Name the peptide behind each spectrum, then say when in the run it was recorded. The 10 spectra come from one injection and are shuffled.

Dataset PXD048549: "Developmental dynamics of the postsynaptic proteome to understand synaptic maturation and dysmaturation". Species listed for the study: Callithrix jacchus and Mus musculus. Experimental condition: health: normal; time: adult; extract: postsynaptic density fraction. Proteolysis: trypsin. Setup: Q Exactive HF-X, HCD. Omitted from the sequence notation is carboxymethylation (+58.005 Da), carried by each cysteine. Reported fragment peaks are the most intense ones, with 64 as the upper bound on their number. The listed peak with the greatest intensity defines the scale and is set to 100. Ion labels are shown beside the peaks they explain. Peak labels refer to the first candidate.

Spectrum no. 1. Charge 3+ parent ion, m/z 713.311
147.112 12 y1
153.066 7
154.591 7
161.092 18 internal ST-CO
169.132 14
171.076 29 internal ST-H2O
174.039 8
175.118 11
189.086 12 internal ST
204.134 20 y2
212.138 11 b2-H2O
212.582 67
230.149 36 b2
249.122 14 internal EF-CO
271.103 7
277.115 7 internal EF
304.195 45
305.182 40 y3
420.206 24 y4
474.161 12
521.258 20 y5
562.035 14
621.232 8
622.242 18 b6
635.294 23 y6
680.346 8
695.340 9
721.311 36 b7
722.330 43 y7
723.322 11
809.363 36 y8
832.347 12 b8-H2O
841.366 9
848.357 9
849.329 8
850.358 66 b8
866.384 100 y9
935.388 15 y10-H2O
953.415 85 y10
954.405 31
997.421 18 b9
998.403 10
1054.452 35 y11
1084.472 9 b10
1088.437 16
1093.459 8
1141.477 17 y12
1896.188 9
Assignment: TKSCSGVEFSTSGSSNTDTGK (prob. 0.99)
Recorded at 98.1 min

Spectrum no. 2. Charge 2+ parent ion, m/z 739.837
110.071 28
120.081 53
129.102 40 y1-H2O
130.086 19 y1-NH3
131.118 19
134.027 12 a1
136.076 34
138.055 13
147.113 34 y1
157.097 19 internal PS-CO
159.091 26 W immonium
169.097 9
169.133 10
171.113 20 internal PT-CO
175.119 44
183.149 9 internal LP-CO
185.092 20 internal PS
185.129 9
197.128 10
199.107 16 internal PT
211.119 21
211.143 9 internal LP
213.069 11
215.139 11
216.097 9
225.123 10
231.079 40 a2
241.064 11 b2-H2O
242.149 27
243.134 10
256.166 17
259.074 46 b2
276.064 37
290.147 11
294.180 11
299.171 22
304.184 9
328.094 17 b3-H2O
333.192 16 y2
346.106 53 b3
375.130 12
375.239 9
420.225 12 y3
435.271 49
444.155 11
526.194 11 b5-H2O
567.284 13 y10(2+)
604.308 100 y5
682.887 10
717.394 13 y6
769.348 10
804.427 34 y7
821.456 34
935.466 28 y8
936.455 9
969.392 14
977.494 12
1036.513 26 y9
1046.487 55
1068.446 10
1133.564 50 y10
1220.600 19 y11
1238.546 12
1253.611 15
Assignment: CPSPTMSLPSSWK (prob. 0.99)
Recorded at 201.5 min

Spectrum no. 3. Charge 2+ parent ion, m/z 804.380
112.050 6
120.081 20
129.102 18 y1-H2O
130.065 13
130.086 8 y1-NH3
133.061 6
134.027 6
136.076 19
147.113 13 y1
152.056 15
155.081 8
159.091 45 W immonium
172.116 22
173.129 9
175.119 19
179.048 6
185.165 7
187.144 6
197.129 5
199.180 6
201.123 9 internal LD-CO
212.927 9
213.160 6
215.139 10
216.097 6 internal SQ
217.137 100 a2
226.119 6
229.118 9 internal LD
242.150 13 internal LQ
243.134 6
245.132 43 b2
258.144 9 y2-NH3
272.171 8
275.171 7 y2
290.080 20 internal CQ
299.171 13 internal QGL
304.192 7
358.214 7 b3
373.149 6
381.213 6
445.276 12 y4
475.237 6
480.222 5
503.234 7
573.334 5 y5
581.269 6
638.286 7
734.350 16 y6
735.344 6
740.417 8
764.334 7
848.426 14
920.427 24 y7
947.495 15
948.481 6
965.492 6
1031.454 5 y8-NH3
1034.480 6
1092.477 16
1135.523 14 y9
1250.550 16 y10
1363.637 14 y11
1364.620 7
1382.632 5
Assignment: MILDSQWCQGLQK (prob. 0.99)
Recorded at 206.3 min

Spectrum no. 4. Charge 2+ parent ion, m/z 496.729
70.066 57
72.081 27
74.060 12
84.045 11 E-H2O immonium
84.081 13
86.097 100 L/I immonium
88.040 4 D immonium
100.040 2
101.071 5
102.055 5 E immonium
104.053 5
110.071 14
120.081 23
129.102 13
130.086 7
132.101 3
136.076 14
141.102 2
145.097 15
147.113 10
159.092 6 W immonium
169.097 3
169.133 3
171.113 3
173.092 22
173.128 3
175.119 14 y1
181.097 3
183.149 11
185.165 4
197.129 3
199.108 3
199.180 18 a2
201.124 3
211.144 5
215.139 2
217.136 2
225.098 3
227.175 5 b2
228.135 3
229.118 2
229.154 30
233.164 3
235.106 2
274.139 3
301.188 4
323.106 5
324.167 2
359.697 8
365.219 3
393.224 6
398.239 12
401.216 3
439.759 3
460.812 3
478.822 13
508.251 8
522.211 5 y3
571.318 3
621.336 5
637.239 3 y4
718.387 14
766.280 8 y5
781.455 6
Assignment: LLEDWCR (prob. 0.90)
Probably co-isolated: TATPLDAFR (2+), giving b2 173.092, b3 274.139, y3 393.224, y4 508.251, y5 621.336, y6 718.387
Recorded at 181.7 min

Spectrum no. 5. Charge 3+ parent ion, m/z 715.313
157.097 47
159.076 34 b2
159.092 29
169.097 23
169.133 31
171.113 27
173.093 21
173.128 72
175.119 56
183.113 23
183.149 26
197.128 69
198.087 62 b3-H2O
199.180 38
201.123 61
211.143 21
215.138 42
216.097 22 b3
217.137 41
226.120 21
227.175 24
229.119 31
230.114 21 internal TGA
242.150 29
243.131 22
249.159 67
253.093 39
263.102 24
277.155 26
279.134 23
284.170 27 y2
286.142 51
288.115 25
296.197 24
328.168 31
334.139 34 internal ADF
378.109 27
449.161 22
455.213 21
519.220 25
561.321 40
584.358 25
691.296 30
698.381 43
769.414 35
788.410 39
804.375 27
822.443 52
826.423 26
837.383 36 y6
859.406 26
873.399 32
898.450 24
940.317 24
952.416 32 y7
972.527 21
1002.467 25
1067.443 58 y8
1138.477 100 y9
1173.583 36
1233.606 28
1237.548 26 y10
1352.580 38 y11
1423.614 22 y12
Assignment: GTGATADFADVADDFENYHK (prob. 0.99)
Recorded at 208.4 min

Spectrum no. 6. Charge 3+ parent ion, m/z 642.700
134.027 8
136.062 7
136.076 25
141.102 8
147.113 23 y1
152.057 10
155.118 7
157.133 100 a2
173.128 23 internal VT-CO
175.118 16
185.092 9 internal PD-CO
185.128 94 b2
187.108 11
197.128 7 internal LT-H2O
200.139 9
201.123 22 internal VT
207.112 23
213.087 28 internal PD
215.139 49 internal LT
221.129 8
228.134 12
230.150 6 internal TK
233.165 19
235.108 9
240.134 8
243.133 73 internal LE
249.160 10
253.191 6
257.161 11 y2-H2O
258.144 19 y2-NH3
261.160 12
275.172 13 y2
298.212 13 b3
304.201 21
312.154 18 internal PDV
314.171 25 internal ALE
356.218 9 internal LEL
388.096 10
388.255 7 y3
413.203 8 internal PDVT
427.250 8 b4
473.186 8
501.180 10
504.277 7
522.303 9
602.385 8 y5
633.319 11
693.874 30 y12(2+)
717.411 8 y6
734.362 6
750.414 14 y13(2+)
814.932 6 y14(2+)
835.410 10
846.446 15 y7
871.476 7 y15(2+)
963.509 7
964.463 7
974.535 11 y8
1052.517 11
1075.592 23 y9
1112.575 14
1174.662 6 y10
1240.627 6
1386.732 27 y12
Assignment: LALELPDVTKEDLTLQK (prob. 0.99)
Probably co-isolated: KLFIGGLSFETTEESLR (3+), giving y1 175.118, y4 504.277, y5 633.319, y6 734.362, y7 835.410
Recorded at 212.2 min

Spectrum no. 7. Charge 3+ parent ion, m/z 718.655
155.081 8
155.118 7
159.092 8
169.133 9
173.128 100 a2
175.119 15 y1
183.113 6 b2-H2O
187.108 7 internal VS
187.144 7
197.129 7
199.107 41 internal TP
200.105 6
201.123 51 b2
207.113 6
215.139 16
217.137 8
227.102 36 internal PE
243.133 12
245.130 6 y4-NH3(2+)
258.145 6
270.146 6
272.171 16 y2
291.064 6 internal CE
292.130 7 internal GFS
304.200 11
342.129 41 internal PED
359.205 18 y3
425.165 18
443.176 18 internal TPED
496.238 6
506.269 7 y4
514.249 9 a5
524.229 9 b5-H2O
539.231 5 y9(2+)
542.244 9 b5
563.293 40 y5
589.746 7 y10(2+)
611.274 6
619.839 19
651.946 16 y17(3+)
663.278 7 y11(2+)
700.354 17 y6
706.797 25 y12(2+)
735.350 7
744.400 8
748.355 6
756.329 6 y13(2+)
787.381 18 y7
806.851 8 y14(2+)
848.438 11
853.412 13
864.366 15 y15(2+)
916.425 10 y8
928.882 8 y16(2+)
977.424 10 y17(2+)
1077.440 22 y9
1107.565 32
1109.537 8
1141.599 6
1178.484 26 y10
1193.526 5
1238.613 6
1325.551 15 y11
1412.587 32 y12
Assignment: VTPEDTVSFTCESHGFSPR (prob. 0.99)
Recorded at 196.2 min

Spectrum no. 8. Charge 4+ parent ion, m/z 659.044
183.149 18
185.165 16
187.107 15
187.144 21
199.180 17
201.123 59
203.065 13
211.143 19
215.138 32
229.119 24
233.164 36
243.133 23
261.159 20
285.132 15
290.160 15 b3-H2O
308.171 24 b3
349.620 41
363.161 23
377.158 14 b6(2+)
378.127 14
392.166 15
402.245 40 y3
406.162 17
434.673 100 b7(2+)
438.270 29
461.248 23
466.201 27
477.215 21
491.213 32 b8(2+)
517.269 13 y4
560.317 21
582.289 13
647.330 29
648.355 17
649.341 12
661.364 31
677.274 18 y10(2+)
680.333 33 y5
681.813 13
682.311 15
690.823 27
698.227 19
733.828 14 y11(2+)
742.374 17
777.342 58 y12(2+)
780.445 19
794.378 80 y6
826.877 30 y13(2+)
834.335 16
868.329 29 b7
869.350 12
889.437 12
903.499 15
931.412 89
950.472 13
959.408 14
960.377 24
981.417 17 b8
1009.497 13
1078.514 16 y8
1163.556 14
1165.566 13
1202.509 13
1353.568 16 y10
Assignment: GIHFCHDLVSLCNFHNYDNLR (prob. 0.99)
Recorded at 212.5 min

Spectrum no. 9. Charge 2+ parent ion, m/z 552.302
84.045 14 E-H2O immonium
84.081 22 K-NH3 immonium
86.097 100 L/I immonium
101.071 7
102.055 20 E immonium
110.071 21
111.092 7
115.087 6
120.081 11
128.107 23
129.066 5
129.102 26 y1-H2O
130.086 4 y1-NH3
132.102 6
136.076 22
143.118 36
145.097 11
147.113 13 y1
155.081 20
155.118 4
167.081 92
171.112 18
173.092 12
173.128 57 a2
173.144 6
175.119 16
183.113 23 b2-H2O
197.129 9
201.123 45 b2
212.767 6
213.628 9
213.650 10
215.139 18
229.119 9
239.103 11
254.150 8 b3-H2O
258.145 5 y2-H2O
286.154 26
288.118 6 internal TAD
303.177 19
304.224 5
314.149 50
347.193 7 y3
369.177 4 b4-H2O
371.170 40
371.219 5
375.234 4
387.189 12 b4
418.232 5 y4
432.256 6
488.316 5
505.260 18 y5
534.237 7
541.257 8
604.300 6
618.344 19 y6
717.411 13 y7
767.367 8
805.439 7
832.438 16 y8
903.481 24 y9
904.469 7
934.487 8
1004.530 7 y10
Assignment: VTADVISAAEK (prob. 0.99)
Recorded at 140.0 min

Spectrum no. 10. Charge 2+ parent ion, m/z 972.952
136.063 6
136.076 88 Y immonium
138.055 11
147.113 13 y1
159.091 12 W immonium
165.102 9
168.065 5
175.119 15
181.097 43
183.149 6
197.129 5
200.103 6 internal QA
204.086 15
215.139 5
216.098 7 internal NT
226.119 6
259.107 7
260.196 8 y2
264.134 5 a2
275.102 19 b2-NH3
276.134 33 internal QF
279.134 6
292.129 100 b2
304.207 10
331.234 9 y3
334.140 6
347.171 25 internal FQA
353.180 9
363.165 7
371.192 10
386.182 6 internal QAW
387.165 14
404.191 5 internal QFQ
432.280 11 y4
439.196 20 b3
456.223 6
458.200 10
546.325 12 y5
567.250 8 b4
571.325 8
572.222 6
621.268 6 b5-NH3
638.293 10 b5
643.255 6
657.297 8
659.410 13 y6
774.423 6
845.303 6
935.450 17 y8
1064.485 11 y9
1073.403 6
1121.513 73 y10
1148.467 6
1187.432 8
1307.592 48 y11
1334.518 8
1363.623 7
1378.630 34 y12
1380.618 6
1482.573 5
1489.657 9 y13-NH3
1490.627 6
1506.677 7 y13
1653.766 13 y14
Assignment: YQFQAWGECDLNTALK (prob. 0.90)
Recorded at 213.3 min